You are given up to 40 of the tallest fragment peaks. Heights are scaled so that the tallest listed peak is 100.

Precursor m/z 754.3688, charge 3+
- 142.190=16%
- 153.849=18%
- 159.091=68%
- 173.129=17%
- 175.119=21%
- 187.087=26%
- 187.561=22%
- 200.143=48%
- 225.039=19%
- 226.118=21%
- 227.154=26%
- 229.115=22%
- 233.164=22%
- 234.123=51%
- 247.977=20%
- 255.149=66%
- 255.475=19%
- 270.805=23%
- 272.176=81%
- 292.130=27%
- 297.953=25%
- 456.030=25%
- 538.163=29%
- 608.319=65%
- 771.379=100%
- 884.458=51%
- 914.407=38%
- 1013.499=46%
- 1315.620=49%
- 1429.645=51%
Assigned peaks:
175.119 → y1 +R
608.319 → y5
771.379 → y6 +Y
884.458 → y7 +L
1013.499 → y8 +E
1429.645 → y11 +DWD
272.176 → a2
292.130 → internal FGS
159.091 → Imm-W
Sequence: WLFGSIKDWDELYAQAYR
Assignment confidence: 90%
Runners-up: -
PTMs: none
Calculated mass: 2260.0953 Da
Precursor error: -4.7 ppm
Organism: Madurella mycetomatis

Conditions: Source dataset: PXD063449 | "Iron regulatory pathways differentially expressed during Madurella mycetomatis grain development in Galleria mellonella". Organism(s): Madurella mycetomatis. Experimental condition: strain: MM55; material: mycelia; treatment: iron limitation; time: 7 days; medium: iron-deplete yeast nitrogen base with glucose and glutamine, pH 6.5; extract: SDS lysate, FASP tryptic digest. Proteins were subjected to digestion with trypsin. MS/MS on Q Exactive, fragmentation by HCD.